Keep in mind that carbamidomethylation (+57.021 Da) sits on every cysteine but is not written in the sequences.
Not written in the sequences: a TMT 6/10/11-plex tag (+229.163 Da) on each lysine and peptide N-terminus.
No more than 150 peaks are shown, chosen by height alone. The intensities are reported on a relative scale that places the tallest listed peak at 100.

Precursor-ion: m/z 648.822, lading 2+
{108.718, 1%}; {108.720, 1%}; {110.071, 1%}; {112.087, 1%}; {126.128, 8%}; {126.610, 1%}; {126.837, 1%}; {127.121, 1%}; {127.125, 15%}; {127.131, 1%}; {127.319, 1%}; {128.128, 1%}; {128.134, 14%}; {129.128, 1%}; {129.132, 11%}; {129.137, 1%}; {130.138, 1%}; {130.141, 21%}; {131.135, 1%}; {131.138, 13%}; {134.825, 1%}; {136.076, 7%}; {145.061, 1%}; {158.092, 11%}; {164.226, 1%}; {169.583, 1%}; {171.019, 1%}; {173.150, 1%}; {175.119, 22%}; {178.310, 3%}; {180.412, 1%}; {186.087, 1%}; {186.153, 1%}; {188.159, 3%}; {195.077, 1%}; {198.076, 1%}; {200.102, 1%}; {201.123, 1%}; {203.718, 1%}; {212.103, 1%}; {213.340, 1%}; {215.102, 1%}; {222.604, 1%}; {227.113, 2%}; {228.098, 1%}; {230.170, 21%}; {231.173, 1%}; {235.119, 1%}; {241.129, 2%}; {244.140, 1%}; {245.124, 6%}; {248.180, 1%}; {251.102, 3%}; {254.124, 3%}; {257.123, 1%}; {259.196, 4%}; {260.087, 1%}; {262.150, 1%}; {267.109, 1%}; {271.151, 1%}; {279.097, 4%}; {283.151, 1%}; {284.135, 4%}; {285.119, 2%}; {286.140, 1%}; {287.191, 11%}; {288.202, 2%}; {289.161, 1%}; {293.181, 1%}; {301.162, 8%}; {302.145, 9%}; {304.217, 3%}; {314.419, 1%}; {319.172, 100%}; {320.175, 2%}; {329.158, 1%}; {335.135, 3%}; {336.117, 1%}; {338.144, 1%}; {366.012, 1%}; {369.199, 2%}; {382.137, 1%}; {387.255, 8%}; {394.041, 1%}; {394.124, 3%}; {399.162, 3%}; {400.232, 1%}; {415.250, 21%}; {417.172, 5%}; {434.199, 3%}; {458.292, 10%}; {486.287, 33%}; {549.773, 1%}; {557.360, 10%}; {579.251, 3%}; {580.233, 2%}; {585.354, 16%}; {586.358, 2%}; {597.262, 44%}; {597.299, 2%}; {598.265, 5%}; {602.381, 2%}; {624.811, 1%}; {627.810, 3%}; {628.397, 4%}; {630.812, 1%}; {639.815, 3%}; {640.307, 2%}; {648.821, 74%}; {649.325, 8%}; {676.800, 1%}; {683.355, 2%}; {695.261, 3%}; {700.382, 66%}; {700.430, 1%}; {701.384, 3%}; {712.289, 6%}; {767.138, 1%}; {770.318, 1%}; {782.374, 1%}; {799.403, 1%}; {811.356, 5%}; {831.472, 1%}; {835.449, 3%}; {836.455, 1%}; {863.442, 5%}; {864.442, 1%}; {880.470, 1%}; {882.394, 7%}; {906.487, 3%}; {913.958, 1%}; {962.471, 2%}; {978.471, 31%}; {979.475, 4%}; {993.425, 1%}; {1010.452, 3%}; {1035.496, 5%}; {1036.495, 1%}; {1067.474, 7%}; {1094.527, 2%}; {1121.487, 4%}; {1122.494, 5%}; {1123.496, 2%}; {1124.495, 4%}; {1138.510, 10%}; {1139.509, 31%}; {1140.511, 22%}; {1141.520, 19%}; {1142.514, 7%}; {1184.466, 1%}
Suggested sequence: GQAVDYDGSR
P(correct): 99%
Other possibilities: none found
PTMs: only the fixed ones
Formula: C51[13C]4H86N15[15N]O20
Matched intensity: 77%
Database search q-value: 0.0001
From protein: Protein disulfide-isomerase A4 (Pdia4, P08003)
Fragment annotation: y3+ 319.172 | precursor++ 648.821 | b5+ 700.382 | y5+ 597.262 | b3+ 486.287 | b7+ 978.471 | y1+ 175.119 | whole tag 230.170 | b2+ 415.250 | reporter 130.141 | b4+ 585.354 | reporter 127.125 | reporter 128.134 | reporter 131.138 | b1+ 287.191 | reporter 129.132 | y1-NH3+ 158.092 | a3+ 458.292 | a4+ 557.360 | y3-NH3+ 302.145 | a2+ 387.255 | reporter 126.128 | precursor++ M+1 649.325 | y3-H2O+ 301.162 | Imm-Y 136.076 | y8+ 882.394 | y2-NH3+ 245.124 | y6+ 712.289 | b8+ 1035.496 | b6+ 863.442 | y5+ M+1 598.265 | y7+ 811.356 | y4-NH3+ 417.172 | int DY 279.097 | b7+ M+1 979.475 | a1+ 259.196 | int DY-CO 251.102 | a6+ 835.449 | b5+ M+1 701.384 | precursor-H2O++ 639.815 | y6-NH3+ 695.261 | int DYD 394.124 | y9+ 1010.452 | y5-H2O+ 579.251 | y4+ 434.199 | y3+ M+1 320.175 | b4+ M+1 586.358 | b5-NH3+ 683.355 | y5-NH3+ 580.233 | precursor-NH3++ 640.307 | b8+ M+1 1036.495 | Imm-R-NH3 112.087 | int VD 215.102 | y9-NH3+ 993.425 | y2+ 262.150 | int AVD 286.140 | int QA 200.102 | b6+ M+1 864.442 | a6+ M+1 836.455 | whole tag M+1 231.173 | int DGS 260.087 | int YDG 336.117 | reporter 131.135 | y2-H2O+ 244.140 | reporter 130.138 | int GS 145.061 | reporter 129.128 | reporter 127.121 | reporter 129.137 | reporter 128.128 | reporter 127.131

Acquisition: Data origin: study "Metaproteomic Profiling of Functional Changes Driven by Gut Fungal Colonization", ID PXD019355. Organism of origin: Mus musculus. The proteins had been digested by trypsin. The peptide ions were fragmented by HCD; the mass spectrometer was Orbitrap Fusion Lumos.